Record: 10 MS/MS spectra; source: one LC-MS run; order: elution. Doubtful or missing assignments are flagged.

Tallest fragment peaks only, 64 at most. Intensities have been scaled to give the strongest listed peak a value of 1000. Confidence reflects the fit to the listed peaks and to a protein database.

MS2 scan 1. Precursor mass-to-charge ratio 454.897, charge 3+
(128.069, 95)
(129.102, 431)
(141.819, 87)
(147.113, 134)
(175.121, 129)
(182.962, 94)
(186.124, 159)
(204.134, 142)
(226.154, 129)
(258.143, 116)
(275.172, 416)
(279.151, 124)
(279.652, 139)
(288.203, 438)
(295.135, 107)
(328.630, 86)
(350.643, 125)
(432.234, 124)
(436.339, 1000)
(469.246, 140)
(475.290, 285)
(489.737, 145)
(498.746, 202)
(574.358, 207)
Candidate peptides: {"KPS[Phospho]HTSAVSIAGK": "weak", "KPSHTS[Phospho]AVSIAGK": "very weak", "KPSHT[Phospho]SAVSIAGK": "very weak"}
These differ only in where the modification sits.
Source protein: Echinoderm microtubule-associated protein-like 4 (EML4, Q9HC35); Location: 92-104
Matched peaks under the best match:
(128.069, 95) [?]
(129.102, 431) [y1-H2O]
(141.819, 87) [?]
(147.113, 134) [y1]
(175.121, 129) [?]
(182.962, 94) [?]
(186.124, 159) [y2-H2O]
(204.134, 142) [y2]
(226.154, 129) [b2]
(258.143, 116) [y3-NH3]
(275.172, 416) [y3]
(279.151, 124) [?]
(279.652, 139) [?]
(288.203, 438) [?]
(295.135, 107) [?]
(328.630, 86) [?]
(350.643, 125) [b6-H2O++]
(432.234, 124) [b4-H3PO4]
(436.339, 1000) [?]
(469.246, 140) [?]
(475.290, 285) [y5]
(489.737, 145) [?]
(498.746, 202) [?]
(574.358, 207) [y6]

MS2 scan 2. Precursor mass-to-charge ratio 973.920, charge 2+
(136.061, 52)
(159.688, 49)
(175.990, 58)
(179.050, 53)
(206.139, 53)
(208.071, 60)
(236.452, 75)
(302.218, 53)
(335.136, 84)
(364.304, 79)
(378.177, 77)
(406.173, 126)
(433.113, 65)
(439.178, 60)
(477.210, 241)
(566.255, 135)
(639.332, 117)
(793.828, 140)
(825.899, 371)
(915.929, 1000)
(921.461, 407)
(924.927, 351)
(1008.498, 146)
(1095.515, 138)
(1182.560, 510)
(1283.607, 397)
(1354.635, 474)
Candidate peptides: {"ES[Phospho]PGAAATSSSGPQAQQHR": "strong"}
Monoisotopic mass: 1945.8279 Da; Share of listed intensity explained: 58%; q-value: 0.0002; Source protein: 7SK snRNA methylphosphate capping enzyme (MEPCE, Q7L2J0); Location: 68-86
Matched peaks:
(136.061, 52) [?]
(159.688, 49) [?]
(175.990, 58) [?]
(179.050, 53) [?]
(206.139, 53) [?]
(208.071, 60) [?]
(236.452, 75) [?]
(302.218, 53) [?]
(335.136, 84) [?]
(364.304, 79) [?]
(378.177, 77) [?]
(406.173, 126) [?]
(433.113, 65) [b4-H2O]
(439.178, 60) [?]
(477.210, 241) [?]
(566.255, 135) [b7-H3PO4]
(639.332, 117) [y5]
(793.828, 140) [?]
(825.899, 371) [y17++]
(915.929, 1000) [?]
(921.461, 407) [y8]
(924.927, 351) [prec-H3PO4++]
(1008.498, 146) [y9]
(1095.515, 138) [y10]
(1182.560, 510) [y11]
(1283.607, 397) [y12]
(1354.635, 474) [y13]

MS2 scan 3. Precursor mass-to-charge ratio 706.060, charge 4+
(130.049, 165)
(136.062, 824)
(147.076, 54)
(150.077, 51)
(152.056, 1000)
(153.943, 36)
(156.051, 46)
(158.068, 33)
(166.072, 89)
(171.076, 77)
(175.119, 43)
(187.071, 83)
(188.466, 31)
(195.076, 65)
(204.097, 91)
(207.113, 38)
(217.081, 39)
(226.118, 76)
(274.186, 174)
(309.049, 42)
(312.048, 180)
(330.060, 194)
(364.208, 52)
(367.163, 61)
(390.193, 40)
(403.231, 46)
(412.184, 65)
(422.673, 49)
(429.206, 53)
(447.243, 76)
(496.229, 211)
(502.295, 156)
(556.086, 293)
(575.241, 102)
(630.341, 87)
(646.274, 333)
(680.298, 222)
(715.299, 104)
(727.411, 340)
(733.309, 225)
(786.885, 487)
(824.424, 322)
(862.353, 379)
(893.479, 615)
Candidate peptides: {"SRDESASETSTPSEHSAAPS[Phospho]PQVEVR": "strong"}
Monoisotopic mass: 2820.2199 Da; Share of listed intensity explained: 46%; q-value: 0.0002; Source protein: Unconventional myosin-XVIIIa (MYO18A, Q92614); Location: 145-170
Matched peaks:
(130.049, 165) [?]
(136.062, 824) [?]
(147.076, 54) [?]
(150.077, 51) [?]
(152.056, 1000) [?]
(153.943, 36) [?]
(156.051, 46) [?]
(158.068, 33) [?]
(166.072, 89) [?]
(171.076, 77) [?]
(175.119, 43) [y1]
(187.071, 83) [?]
(188.466, 31) [?]
(195.076, 65) [?]
(204.097, 91) [?]
(207.113, 38) [?]
(217.081, 39) [int(ES)]
(226.118, 76) [int(PQ)]
(274.186, 174) [y2]
(309.049, 42) [?]
(312.048, 180) [?]
(330.060, 194) [?]
(364.208, 52) [y6++]
(367.163, 61) [b7++]
(390.193, 40) [?]
(403.231, 46) [y3]
(412.184, 65) [?]
(422.673, 49) [b8-H2O++]
(429.206, 53) [?]
(447.243, 76) [y8-H3PO4++]
(496.229, 211) [y8++]
(502.295, 156) [y4]
(556.086, 293) [?]
(575.241, 102) [b5]
(630.341, 87) [?]
(646.274, 333) [b6]
(680.298, 222) [?]
(715.299, 104) [b7-H2O]
(727.411, 340) [y6]
(733.309, 225) [b7]
(786.885, 487) [y15-H3PO4++]
(824.424, 322) [?]
(862.353, 379) [b8]
(893.479, 615) [y8-H3PO4]

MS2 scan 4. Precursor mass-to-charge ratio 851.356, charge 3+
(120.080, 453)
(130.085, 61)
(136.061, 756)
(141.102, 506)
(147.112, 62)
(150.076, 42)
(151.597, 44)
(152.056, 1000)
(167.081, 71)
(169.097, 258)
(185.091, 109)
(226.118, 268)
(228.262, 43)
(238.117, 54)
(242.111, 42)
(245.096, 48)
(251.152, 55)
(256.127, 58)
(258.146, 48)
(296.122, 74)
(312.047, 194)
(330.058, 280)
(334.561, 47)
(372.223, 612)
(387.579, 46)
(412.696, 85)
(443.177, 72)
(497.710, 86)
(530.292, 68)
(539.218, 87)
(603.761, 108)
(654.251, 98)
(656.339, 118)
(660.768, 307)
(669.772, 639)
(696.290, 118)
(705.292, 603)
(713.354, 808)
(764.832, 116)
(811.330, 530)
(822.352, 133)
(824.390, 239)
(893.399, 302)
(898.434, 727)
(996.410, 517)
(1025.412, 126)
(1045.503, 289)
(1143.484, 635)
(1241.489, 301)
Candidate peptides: {"APSEEELHGDQTDFGQGSQS[Phospho]PQK": "strong"}
Monoisotopic mass: 2551.0500 Da; Share of listed intensity explained: 63%; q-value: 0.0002; Source protein: Protein phosphatase Slingshot homolog 3 (SSH3, Q8TE77); Location: 68-90
Matched peaks:
(120.080, 453) [immonium F]
(130.085, 61) [y1-NH3]
(136.061, 756) [?]
(141.102, 506) [a2]
(147.112, 62) [y1]
(150.076, 42) [?]
(151.597, 44) [?]
(152.056, 1000) [?]
(167.081, 71) [int(PS-H2O)]
(169.097, 258) [b2]
(185.091, 109) [int(PS)]
(226.118, 268) [int(PQ)]
(228.262, 43) [?]
(238.117, 54) [b3-H2O]
(242.111, 42) [?]
(245.096, 48) [?]
(251.152, 55) [int(LH)]
(256.127, 58) [b3]
(258.146, 48) [y2-NH3]
(296.122, 74) [?]
(312.047, 194) [?]
(330.058, 280) [?]
(334.561, 47) [?]
(372.223, 612) [y3]
(387.579, 46) [?]
(412.696, 85) [?]
(443.177, 72) [int(PSEE)]
(497.710, 86) [?]
(530.292, 68) [?]
(539.218, 87) [y4]
(603.761, 108) [?]
(654.251, 98) [?]
(656.339, 118) [y6-H3PO4]
(660.768, 307) [?]
(669.772, 639) [?]
(696.290, 118) [b13-H2O++]
(705.292, 603) [b13++]
(713.354, 808) [y7-H3PO4]
(764.832, 116) [?]
(811.330, 530) [y7]
(822.352, 133) [?]
(824.390, 239) [?]
(893.399, 302) [b8]
(898.434, 727) [y9-H3PO4]
(996.410, 517) [y9]
(1025.412, 126) [?]
(1045.503, 289) [y10-H3PO4]
(1143.484, 635) [y10]
(1241.489, 301) [y11-NH3]

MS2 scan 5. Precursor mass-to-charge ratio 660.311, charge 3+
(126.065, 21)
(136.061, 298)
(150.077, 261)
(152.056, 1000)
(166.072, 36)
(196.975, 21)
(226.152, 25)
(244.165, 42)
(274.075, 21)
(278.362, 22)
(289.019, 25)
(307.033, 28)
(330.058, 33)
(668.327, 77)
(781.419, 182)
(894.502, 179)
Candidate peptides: {"SERPPTILMTEEPSS[Phospho]PK": "moderate", "SERPPTILMTEEPS[Phospho]SPK": "very weak", "SERPPTILMT[Phospho]EEPSSPK": "very weak"}
These differ only in where the modification sits.
Source protein: F-actin-uncapping protein LRRC16A (CARMIL1, Q5VZK9); Location: 1080-1096
Matched peaks under the best match:
(126.065, 21) [?]
(136.061, 298) [?]
(150.077, 261) [?]
(152.056, 1000) [?]
(166.072, 36) [?]
(196.975, 21) [?]
(226.152, 25) [?]
(244.165, 42) [y2]
(274.075, 21) [?]
(278.362, 22) [?]
(289.019, 25) [?]
(307.033, 28) [?]
(330.058, 33) [?]
(668.327, 77) [b6]
(781.419, 182) [b7]
(894.502, 179) [b8]

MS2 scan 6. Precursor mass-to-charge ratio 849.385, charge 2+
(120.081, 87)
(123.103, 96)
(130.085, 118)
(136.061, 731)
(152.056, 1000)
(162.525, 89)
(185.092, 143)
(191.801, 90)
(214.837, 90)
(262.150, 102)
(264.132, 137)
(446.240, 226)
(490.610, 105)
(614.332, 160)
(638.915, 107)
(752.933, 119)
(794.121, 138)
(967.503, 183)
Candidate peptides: {"SLSFS[Phospho]EPQQPAPAMK": "very weak", "S[Phospho]LSFSEPQQPAPAMK": "very weak", "SLS[Phospho]FSEPQQPAPAMK": "very weak"}
These differ only in where the modification sits.
Matched peaks under the best match:
(120.081, 87) [immonium F]
(123.103, 96) [?]
(130.085, 118) [y1-NH3]
(136.061, 731) [?]
(152.056, 1000) [?]
(162.525, 89) [?]
(185.092, 143) [?]
(191.801, 90) [?]
(214.837, 90) [?]
(262.150, 102) [?]
(264.132, 137) [?]
(446.240, 226) [y4]
(490.610, 105) [?]
(614.332, 160) [y6]
(638.915, 107) [?]
(752.933, 119) [?]
(794.121, 138) [?]
(967.503, 183) [y9]

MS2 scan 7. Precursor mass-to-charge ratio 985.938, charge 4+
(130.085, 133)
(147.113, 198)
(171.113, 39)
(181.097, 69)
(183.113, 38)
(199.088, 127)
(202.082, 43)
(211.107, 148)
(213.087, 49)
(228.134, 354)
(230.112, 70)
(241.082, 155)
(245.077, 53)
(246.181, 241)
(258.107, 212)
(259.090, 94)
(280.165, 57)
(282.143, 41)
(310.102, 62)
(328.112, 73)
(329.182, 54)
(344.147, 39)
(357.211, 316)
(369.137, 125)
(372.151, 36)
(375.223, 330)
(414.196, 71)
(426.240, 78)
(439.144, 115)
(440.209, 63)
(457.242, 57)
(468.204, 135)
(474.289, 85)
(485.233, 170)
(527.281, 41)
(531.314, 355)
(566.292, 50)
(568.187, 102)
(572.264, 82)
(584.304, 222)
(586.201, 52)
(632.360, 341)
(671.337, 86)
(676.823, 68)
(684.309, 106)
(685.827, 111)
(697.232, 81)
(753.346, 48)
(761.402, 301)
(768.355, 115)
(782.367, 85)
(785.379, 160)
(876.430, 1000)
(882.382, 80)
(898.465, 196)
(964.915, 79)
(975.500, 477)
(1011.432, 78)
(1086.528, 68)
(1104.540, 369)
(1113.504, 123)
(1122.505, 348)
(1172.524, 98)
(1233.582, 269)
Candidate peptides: {"VQGEAVSNIQENTQTPTVQEES[Phospho]EEEEVDETGVEVK": "weak", "VQGEAVSNIQENTQTPT[Phospho]VQEESEEEEVDETGVEVK": "very weak", "VQGEAVSNIQENTQT[Phospho]PTVQEESEEEEVDETGVEVK": "very weak", "VQGEAVSNIQENT[Phospho]QTPTVQEESEEEEVDETGVEVK": "very weak"}
These differ only in where the modification sits.
Source protein: Nascent polypeptide-associated complex subunit alpha (NACA, Q13765); Location: 145-179
Matched peaks under the best match:
(130.085, 133) [y1-NH3]
(147.113, 198) [y1]
(171.113, 39) [int(AV)]
(181.097, 69) [?]
(183.113, 38) [?]
(199.088, 127) [?]
(202.082, 43) [int(SN)]
(211.107, 148) [b2-NH3]
(213.087, 49) [?]
(228.134, 354) [b2]
(230.112, 70) [int(TQ)]
(241.082, 155) [int(EE-H2O)]
(245.077, 53) [int(DE)]
(246.181, 241) [y2]
(258.107, 212) [int(QE)]
(259.090, 94) [int(EE)]
(280.165, 57) [?]
(282.143, 41) [?]
(310.102, 62) [?]
(328.112, 73) [?]
(329.182, 54) [int(TVQ)]
(344.147, 39) [int(EVD)]
(357.211, 316) [y3-H2O]
(369.137, 125) [?]
(372.151, 36) [int(QEN)]
(375.223, 330) [y3]
(414.196, 71) [b4]
(426.240, 78) [?]
(439.144, 115) [?]
(440.209, 63) [?]
(457.242, 57) [a5]
(468.204, 135) [b5-NH3]
(474.289, 85) [y4]
(485.233, 170) [b5]
(527.281, 41) [?]
(531.314, 355) [y5]
(566.292, 50) [b6-H2O]
(568.187, 102) [?]
(572.264, 82) [?]
(584.304, 222) [b6]
(586.201, 52) [?]
(632.360, 341) [y6]
(671.337, 86) [b7]
(676.823, 68) [?]
(684.309, 106) [?]
(685.827, 111) [?]
(697.232, 81) [?]
(753.346, 48) [?]
(761.402, 301) [y7]
(768.355, 115) [b8-NH3]
(782.367, 85) [?]
(785.379, 160) [b8]
(876.430, 1000) [y8]
(882.382, 80) [?]
(898.465, 196) [b9]
(964.915, 79) [?]
(975.500, 477) [y9]
(1011.432, 78) [?]
(1086.528, 68) [y10-H2O]
(1104.540, 369) [y10]
(1113.504, 123) [?]
(1122.505, 348) [y20-H3PO4++]
(1172.524, 98) [?]
(1233.582, 269) [y11]

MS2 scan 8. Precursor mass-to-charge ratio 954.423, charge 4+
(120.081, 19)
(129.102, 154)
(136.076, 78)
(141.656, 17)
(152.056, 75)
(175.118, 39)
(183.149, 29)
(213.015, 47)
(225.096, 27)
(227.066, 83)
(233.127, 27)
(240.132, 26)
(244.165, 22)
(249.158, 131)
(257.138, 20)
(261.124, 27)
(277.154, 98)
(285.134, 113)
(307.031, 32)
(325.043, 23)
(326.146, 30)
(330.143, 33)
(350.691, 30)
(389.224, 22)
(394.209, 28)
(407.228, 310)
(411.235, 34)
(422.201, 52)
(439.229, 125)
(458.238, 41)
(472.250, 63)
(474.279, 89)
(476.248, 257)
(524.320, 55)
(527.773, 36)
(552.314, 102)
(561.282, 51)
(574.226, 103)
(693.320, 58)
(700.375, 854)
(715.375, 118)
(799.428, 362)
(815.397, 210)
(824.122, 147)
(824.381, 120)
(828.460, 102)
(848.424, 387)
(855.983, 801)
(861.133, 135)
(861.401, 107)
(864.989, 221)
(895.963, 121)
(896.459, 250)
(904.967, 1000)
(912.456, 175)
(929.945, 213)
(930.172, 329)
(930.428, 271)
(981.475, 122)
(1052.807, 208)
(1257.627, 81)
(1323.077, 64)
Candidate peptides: {"LYFHSDTC[Carbamidomethyl]LPLRPQEMEVDS[Phospho]EDEKDPEWLR": "moderate", "LYFHS[Phospho]DTC[Carbamidomethyl]LPLRPQEMEVDSEDEKDPEWLR": "very weak", "LYFHSDT[Phospho]C[Carbamidomethyl]LPLRPQEMEVDSEDEKDPEWLR": "very weak"}
These differ only in where the modification sits.
Source protein: Polycomb protein SUZ12 (SUZ12, Q15022); Location: 564-593
Matched peaks under the best match:
(120.081, 19) [immonium F]
(129.102, 154) [?]
(136.076, 78) [immonium Y]
(141.656, 17) [?]
(152.056, 75) [?]
(175.118, 39) [y1]
(183.149, 29) [?]
(213.015, 47) [?]
(225.096, 27) [?]
(227.066, 83) [?]
(233.127, 27) [?]
(240.132, 26) [?]
(244.165, 22) [?]
(249.158, 131) [a2]
(257.138, 20) [?]
(261.124, 27) [?]
(277.154, 98) [b2]
(285.134, 113) [?]
(307.031, 32) [?]
(325.043, 23) [?]
(326.146, 30) [?]
(330.143, 33) [?]
(350.691, 30) [y5++]
(389.224, 22) [?]
(394.209, 28) [?]
(407.228, 310) [?]
(411.235, 34) [?]
(422.201, 52) [?]
(439.229, 125) [?]
(458.238, 41) [?]
(472.250, 63) [y7++]
(474.279, 89) [y3]
(476.248, 257) [?]
(524.320, 55) [?]
(527.773, 36) [y8-H2O++]
(552.314, 102) [?]
(561.282, 51) [b4]
(574.226, 103) [?]
(693.320, 58) [y11-H3PO4++]
(700.375, 854) [y5]
(715.375, 118) [?]
(799.428, 362) [?]
(815.397, 210) [y6]
(824.122, 147) [?]
(824.381, 120) [?]
(828.460, 102) [?]
(848.424, 387) [?]
(855.983, 801) [?]
(861.133, 135) [?]
(861.401, 107) [?]
(864.989, 221) [?]
(895.963, 121) [?]
(896.459, 250) [?]
(904.967, 1000) [?]
(912.456, 175) [?]
(929.945, 213) [?]
(930.172, 329) [?]
(930.428, 271) [?]
(981.475, 122) [?]
(1052.807, 208) [?]
(1257.627, 81) [?]
(1323.077, 64) [b22-H3PO4++]

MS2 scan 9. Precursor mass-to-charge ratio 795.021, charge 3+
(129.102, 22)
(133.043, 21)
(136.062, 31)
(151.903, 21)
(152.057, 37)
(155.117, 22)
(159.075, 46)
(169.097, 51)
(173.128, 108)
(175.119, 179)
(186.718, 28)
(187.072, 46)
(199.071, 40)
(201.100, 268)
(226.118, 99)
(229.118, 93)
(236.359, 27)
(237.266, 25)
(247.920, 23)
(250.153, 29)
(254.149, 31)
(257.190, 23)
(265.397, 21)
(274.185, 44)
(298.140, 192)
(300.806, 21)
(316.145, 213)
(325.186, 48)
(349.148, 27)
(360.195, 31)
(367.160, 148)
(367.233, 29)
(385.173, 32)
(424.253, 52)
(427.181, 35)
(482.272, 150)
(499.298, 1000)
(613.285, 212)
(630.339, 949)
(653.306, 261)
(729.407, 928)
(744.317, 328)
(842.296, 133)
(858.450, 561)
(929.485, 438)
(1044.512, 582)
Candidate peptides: {"ALGC[Carbamidomethyl]C[Carbamidomethyl]S[Phospho]LPAESLDAEVMPQVR": "strong"}
Monoisotopic mass: 2382.0419 Da; Share of listed intensity explained: 80%; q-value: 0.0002; Source protein: Paraneoplastic antigen-like protein 5 (PNMA5, Q96PV4); Location: 123-143
Matched peaks:
(129.102, 22) [?]
(133.043, 21) [immonium C(cam)]
(136.062, 31) [?]
(151.903, 21) [?]
(152.057, 37) [?]
(155.117, 22) [?]
(159.075, 46) [int(DA-CO)]
(169.097, 51) [int(PA)]
(173.128, 108) [?]
(175.119, 179) [y1]
(186.718, 28) [?]
(187.072, 46) [int(DA)]
(199.071, 40) [?]
(201.100, 268) [?]
(226.118, 99) [int(PQ)]
(229.118, 93) [int(LD)]
(236.359, 27) [?]
(237.266, 25) [?]
(247.920, 23) [?]
(250.153, 29) [y4++]
(254.149, 31) [?]
(257.190, 23) [?]
(265.397, 21) [?]
(274.185, 44) [y2]
(298.140, 192) [int(PAE)]
(300.806, 21) [?]
(316.145, 213) [?]
(325.186, 48) [int(PQV)]
(349.148, 27) [?]
(360.195, 31) [?]
(367.160, 148) [?]
(367.233, 29) [?]
(385.173, 32) [int(PAES)]
(424.253, 52) [?]
(427.181, 35) [?]
(482.272, 150) [y4-NH3]
(499.298, 1000) [y4]
(613.285, 212) [int(PAESLD)]
(630.339, 949) [y5]
(653.306, 261) [?]
(729.407, 928) [y6]
(744.317, 328) [b7-H3PO4]
(842.296, 133) [b7]
(858.450, 561) [y7]
(929.485, 438) [y8]
(1044.512, 582) [y9]

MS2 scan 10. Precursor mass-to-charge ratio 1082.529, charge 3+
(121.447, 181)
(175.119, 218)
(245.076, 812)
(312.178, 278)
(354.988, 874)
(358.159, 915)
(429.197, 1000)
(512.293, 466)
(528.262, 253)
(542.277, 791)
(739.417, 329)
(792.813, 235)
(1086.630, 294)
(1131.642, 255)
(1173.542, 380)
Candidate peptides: {"DEIALVLFGTDGTDNPLSGGDQYQNITVHR": "strong"}
Monoisotopic mass: 3244.5636 Da; Share of listed intensity explained: 66%; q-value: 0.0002; Source protein: X-ray repair cross-complementing protein 5 (XRCC5, P13010); Location: 52-81
Matched peaks:
(121.447, 181) [?]
(175.119, 218) [y1]
(245.076, 812) [b2]
(312.178, 278) [y2]
(354.988, 874) [?]
(358.159, 915) [b3]
(429.197, 1000) [b4]
(512.293, 466) [y4]
(528.262, 253) [?]
(542.277, 791) [b5]
(739.417, 329) [y6]
(792.813, 235) [?]
(1086.630, 294) [?]
(1131.642, 255) [?]
(1173.542, 380) [?]

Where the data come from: Sample origin: Homo sapiens. Proteomic and phosphoproteomic profiling of a panel of AML, esophageal and hepatocellular carcinoma cell lines, each grown in three independent cultures, to train a machine learning model that ranks anti-cancer drugs by efficacy. Runs are basal profiles without drug treatment. Protease used: trypsin. The spectra were recorded on Q Exactive Plus.